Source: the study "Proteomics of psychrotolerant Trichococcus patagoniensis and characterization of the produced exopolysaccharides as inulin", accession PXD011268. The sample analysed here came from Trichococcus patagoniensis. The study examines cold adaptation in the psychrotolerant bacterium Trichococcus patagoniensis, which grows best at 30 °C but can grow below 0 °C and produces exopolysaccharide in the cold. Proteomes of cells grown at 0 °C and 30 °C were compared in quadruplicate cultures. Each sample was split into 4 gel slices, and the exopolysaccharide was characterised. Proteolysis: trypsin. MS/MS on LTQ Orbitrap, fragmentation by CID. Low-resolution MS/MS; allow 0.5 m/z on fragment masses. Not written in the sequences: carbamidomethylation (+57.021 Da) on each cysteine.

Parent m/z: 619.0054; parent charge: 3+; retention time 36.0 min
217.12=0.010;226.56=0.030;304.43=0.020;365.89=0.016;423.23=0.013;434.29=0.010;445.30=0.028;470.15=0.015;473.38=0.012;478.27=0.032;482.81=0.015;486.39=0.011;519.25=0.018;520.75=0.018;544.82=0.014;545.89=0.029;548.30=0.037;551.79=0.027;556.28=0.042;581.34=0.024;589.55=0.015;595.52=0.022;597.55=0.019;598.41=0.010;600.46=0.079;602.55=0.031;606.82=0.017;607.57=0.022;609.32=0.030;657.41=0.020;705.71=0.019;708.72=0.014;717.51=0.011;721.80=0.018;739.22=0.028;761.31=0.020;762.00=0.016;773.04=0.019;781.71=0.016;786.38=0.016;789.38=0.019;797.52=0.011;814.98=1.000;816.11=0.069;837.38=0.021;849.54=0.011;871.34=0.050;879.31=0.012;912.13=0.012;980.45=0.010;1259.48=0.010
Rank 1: ILGEENVEVLEKMPVR [0.90]
Molecular formula: C81H139N21O26S | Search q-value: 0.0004 | Source protein: 33 kDa chaperonin (hslO, A0A2T5IPB4) | Location: 220-235 | Protein's organism: Trichococcus patagoniensis | Order not shown by the fragments: G3-N6, V7-R16
Assigned peaks:
- 581.34: y15^3+
- 600.46: y10^2+
- 814.98: y14^2+
- 871.34: y15^2+